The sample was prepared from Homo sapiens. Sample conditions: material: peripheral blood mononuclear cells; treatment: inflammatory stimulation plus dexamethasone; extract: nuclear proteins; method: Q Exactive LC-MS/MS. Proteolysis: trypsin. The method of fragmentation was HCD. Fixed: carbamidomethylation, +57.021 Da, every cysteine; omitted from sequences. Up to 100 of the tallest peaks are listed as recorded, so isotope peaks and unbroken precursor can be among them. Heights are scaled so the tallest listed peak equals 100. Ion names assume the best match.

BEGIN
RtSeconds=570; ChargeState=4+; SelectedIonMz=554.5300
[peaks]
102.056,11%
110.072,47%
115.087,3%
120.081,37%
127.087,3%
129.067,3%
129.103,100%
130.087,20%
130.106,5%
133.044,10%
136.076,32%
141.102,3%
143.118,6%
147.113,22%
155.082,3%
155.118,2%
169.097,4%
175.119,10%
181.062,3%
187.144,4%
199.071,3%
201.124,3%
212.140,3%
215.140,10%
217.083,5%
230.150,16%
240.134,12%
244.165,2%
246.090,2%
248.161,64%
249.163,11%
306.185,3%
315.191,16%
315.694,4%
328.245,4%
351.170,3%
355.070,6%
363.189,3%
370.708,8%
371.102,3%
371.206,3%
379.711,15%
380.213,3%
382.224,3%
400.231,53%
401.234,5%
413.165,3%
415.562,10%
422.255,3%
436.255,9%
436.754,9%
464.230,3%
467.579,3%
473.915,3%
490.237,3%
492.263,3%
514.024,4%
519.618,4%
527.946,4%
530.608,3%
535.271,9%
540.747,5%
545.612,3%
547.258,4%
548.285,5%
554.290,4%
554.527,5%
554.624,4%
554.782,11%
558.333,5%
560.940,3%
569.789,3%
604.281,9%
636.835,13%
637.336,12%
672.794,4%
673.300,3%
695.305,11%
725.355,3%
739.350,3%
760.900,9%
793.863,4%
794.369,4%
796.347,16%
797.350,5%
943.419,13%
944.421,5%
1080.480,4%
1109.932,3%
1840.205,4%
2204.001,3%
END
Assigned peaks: y1 at 147.11, y2 at 248.16, y3 at 363.19, y4 at 464.23, y5 at 535.27, y6 at 695.31, y7 at 796.35, y8 at 943.42, y9 at 1080.48, y9^2 at 540.75, y11^2 at 672.79, y13^2 at 793.86, b3 at 400.23, b5^2 at 315.19, b6^2 at 379.71, b7^2 at 436.26, b10^2 at 636.84, b11^3 at 473.92, b12^2 at 760.90, b13^3 at 560.94, y1-18 at 129.10, y1-17 at 130.09, y2-18 at 230.15, b3-18 at 382.22, b5-18^2 at 306.19, b6-18^2 at 370.71, p^4 at 554.53, DT-18 internal at 199.07, DT internal at 217.08, E immonium at 102.06, H immonium at 110.07, F immonium at 120.08, C(cam) immonium at 133.04, Y immonium at 136.08, y1-18+i at 130.11, y2+i at 249.16, b5^2+i at 315.69, b6-18^2+i at 371.21, b6^2+i at 380.21, b3+i at 401.23, b7^2+i at 436.75, p^4+i at 554.78, b10^2+i at 637.34, y11^2+i at 673.30, y13^2+i at 794.37, y7+i at 797.35, y8+i at 944.42
Leading candidate: RKDTKEIYTHFTCATDTK
Confidence: 90%
Modified residues: only the fixed ones
Elemental formula: C95H151N27O32S
Calculated monoisotopic mass: 2214.0739 Da
Intensity explained: 78%